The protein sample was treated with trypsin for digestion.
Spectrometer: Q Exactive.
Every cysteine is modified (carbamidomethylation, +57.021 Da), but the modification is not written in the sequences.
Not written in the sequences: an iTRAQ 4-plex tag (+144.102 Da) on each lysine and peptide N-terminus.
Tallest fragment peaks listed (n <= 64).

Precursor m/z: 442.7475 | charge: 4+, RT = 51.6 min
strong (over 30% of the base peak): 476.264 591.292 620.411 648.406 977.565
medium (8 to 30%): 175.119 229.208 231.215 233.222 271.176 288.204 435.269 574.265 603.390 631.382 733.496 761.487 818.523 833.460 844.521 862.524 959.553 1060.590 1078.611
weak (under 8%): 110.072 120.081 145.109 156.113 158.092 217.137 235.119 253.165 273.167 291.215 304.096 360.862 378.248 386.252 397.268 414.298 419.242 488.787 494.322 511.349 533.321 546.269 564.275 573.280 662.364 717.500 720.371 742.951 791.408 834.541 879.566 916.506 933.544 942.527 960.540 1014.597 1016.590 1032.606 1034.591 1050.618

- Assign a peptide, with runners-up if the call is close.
  LRPHLTDTVN(+0.98)GMIR 0.99

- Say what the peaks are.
  b7 at 977.565 | b4 at 648.406 | y5 at 591.292 | a4 at 620.411 | y4 at 476.264 | b5 at 761.487 | a5 at 733.496 | b6-H2O at 844.521 | y1 at 175.119 | b4-NH3 at 631.382 | y5-NH3 at 574.265 | b7-H2O at 959.553 | y2 at 288.204 | y2-NH3 at 271.176 | b8 at 1078.611 | b2 at 414.298 | a8 at 1050.618 | y3 at 419.242 | internal N(+0.98)GM at 304.096 | imm. H at 110.072 | tag ion at 145.109 | b7-NH3 at 960.540 | b2-NH3 at 397.268 | b3-NH3 at 494.322 | internal PH at 235.119 | y7 at 791.408 | y1-NH3 at 158.092 | b3 at 511.349 | internal PHLTD at 564.275

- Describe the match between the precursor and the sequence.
  Since the calculated m/z is 442.7469, the error works out to +1.5 ppm.

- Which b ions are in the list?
  b2, b3, b4, b5, b7 and b8.

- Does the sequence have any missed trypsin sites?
  None were missed.

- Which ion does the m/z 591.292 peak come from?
  That's y5 at m/z 591.292, in other words the last 5 residues (NGMIR), charge 1+.